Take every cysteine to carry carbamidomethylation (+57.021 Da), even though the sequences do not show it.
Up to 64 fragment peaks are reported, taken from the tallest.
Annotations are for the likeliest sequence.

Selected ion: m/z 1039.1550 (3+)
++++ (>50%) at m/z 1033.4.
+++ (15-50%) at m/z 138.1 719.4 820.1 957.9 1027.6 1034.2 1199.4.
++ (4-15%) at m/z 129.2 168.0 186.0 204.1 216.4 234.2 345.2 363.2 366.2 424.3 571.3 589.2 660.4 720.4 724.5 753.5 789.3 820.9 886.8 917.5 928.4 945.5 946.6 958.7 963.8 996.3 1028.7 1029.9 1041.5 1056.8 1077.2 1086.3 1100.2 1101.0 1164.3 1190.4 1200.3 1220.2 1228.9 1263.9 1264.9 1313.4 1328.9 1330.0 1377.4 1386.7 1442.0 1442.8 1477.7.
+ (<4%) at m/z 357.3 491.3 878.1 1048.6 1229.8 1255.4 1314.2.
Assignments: 234.2 y2 +SK, 363.2 y3 +E, 491.3 y4 +Q, 719.4 y6 +PM, 945.5 y8 +PE, 820.1 y15^2, 963.8 y18^2 +ATD, 1056.8 y20^2 +GE, 1100.2 y21^2 +S, 1164.3 y22^2 +K, 1228.9 y23^2 +E, 1328.9 y25^2 +EA, 957.9 y27^3 +SK, 589.2 b5, 660.4 b6 +A, 789.3 b7 +E, 917.5 b8 +K, 1477.7 b14, 1029.9 b20^2, 1086.3 b21^2 +L, 1199.4 b23^2 +PE, 1313.4 b25^2 +PM, 1377.4 b26^2 +Q, 1442.0 b27^2 +E, 129.2 y1-18, 345.2 y3-18, 1041.5 y9-17, 571.3 b5-18, 1077.2 b21-18^2, 1033.4 p-18^3, 720.4 y6 isotope, 946.6 y8 isotope
Interpretation: EDSKEAEKSGEATDGARPQALPEPMQESK (very strong, 99%)
Molecular formula: C127H207N37O52S; Calculated mass: 3114.4412 Da; Error: +0.6 ppm; Source protein: Chromogranin-A (CHGA, P10645); Protein positions: 134-162; Neutral mass: 3114.443 Da

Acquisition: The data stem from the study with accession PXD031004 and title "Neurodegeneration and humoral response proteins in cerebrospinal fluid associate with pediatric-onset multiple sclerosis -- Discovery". Organism: Homo sapiens. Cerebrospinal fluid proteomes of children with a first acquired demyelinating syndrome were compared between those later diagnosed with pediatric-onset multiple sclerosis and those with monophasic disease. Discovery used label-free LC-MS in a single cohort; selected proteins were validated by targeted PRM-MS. The sample: material: cerebrospinal fluid; time: first demyelinating attack. Proteins were cut into peptides with trypsin. Instrument | Orbitrap Fusion. Fragments were measured at unit resolution, so match them within 0.5 m/z.